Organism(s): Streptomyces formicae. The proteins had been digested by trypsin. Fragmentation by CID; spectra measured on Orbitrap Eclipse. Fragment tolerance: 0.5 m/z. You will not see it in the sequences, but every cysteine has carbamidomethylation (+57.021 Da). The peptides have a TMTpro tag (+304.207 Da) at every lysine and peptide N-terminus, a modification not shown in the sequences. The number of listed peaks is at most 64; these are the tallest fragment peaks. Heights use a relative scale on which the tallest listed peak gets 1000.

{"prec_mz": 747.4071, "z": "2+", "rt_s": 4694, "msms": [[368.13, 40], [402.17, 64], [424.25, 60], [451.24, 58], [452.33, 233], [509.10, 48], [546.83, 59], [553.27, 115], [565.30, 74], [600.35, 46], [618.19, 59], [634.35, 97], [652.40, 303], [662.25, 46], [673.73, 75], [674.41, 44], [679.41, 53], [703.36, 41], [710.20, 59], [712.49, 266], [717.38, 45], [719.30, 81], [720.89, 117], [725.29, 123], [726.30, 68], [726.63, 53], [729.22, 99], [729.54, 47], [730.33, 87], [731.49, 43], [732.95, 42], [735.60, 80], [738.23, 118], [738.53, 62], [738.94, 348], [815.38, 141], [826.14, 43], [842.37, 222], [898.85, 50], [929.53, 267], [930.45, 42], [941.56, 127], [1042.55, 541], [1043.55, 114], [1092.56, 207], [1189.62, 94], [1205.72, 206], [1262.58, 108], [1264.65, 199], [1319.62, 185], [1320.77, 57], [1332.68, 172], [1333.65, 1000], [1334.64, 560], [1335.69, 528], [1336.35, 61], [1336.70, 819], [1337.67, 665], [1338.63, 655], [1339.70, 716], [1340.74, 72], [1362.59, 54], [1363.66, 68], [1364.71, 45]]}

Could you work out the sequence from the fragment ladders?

The neutral mass of the precursor (m/z 747.4071, 2+) is 1492.800 Da.

y ions, from the C-terminus, starting at water plus a proton (19.018):
y 402.17: +383.15 = a gap (residues unknown)
y 565.30: +163.13 = Y
y 679.41: +114.11 = N
y 842.37: +162.96 = Y
y 941.56: +99.19 = V
y 1042.55: +100.99 = T
What is left from the last y ion to MH+: 451.26 = F with the terminal +304.21

b ladder as read from the N-terminus, with a proton (1.007) as the base:
b1 452.33: +451.32 = F with the terminal +304.21
b2 553.27: +100.94 = T
b3 652.40: +99.13 = V
b4 815.38: +162.98 = Y
b5 929.53: +114.15 = N
b6 1092.56: +163.03 = Y
b7 1205.72: +113.16 = L/I
b8 1319.62: +113.90 = N
From the last b ion up to MH+ less water: 156.18 = R

The match is the peptide FTVYNYLNR. Its calculated mass is 1492.800 Da. The steps do not tell L from I, so the letters chosen there are not shown by the ladders.

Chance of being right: 0.99
Peak annotations:
402.17 y3
424.25 a1
452.33 b1
553.27 b2
565.30 y4
634.35 b3-H2O
652.40 b3
662.25 y5-NH3
679.41 y5
738.23 p-H2O^2+
815.38 b4
842.37 y6
929.53 b5
930.45 b5 iso1
941.56 y7
1042.55 y8
1043.55 y8 iso1
1092.56 b6
1205.72 b7
1319.62 b8
1320.77 b8 iso1